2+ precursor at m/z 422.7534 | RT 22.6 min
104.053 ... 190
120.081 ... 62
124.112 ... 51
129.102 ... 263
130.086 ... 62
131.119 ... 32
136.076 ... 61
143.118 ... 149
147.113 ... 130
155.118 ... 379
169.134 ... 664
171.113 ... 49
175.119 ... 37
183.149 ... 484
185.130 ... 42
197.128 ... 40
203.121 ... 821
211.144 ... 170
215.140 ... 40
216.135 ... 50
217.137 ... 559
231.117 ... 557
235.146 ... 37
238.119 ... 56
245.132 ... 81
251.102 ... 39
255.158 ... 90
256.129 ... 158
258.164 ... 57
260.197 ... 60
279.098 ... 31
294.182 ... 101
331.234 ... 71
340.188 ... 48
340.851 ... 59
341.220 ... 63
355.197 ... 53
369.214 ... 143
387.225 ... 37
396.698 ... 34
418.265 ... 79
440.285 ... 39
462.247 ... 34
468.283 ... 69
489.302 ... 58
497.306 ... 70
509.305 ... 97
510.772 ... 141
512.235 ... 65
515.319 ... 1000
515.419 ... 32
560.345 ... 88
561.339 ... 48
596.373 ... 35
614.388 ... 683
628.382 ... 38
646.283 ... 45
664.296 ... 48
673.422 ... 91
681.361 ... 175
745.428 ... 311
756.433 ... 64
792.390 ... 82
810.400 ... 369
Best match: VMVPSALK
ID confidence: 99%
PTMs: none
Molecular formula: C38H69N9O10S
Theoretical neutral mass: 843.4888 Da
Bonds covered: 7 of 7
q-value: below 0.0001
Source protein: Transcriptional regulator MraZ (mraZ, F0RDS5)
Protein positions: 18-25
Organism: Cellulophaga lytica
Measured neutral mass: 843.492 Da
Residues whose order the peaks leave open: none
Fragment matches:
* 147.113 = y_1
* 260.197 = y_2
* 331.234 = y_3
* 418.265 = y_4
* 515.319 = y_5
* 258.164 = y_5 2+
* 614.388 = y_6
* 745.428 = y_7
* 231.117 = b_2
* 129.102 = y_1-H2O
* 130.086 = y_1-NH3
* 497.306 = y_5-H2O
* 596.373 = y_6-H2O
* 203.121 = a_2
* 169.134 = internal-VP-CO
* 185.130 = internal-AL
* 197.128 = internal-VP
* 238.119 = internal-PSA-H2O
* 256.129 = internal-PSA
* 355.197 = internal-VPSA
* 369.214 = internal-PSAL
* 104.053 = immonium M

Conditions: Organisms in this study: Cellulophaga lytica and Pseudosulfitobacter pseudonitzschiae. Experimental condition: material: cells from agar colonies; medium: RMAR agar (1.2% agar). For digestion, trypsin was used. How were the spectra acquired? On Orbitrap Exploris 480, using HCD.